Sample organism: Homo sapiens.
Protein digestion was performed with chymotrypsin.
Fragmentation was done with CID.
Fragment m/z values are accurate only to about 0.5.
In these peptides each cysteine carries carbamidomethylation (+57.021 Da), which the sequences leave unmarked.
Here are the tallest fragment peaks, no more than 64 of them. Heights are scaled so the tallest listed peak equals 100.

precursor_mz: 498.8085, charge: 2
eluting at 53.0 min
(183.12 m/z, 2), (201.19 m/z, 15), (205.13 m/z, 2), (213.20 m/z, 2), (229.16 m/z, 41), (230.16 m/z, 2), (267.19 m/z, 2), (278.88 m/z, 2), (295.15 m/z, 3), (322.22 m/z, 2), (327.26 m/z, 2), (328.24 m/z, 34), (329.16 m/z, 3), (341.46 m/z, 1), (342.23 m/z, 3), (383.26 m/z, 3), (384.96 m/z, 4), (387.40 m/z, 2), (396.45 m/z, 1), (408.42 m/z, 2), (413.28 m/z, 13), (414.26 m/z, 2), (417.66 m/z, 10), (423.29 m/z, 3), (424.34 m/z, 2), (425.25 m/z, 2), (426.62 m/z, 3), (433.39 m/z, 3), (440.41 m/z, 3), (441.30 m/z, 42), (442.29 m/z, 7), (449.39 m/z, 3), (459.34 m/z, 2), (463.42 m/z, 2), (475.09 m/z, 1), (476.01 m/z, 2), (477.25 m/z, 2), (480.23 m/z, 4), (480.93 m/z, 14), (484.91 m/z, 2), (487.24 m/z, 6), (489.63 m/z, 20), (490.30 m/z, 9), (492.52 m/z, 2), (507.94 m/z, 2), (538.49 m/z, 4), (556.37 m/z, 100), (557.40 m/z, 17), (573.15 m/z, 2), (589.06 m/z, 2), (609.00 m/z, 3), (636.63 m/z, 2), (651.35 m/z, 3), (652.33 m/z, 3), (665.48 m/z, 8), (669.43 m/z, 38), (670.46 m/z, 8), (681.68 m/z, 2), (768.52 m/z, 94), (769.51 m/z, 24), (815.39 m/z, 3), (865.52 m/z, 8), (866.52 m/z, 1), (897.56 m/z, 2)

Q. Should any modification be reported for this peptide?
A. Nope.

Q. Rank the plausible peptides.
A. VEVLPKAGAL [firm, 99%]

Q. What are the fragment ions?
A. 201.19: a2, 229.16: b2, 328.24: b3, 384.96: y8++, 413.28: a4, 423.29: b4-H2O, 441.30: b4, 449.39: y9++, 459.34: y5, 489.63: p-H2O++, 556.37: y6, 557.40: y6 13C, 669.43: y7, 670.46: y7 13C, 768.52: y8, 769.51: y8 13C, 865.52: b9, 866.52: b9 13C

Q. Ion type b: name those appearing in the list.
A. b2, b3, b4 and b9.

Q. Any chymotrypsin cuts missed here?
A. No site was missed.

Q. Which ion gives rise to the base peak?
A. It is y6 at m/z 556.37: the last 6 residues (PKAGAL), charge 1+.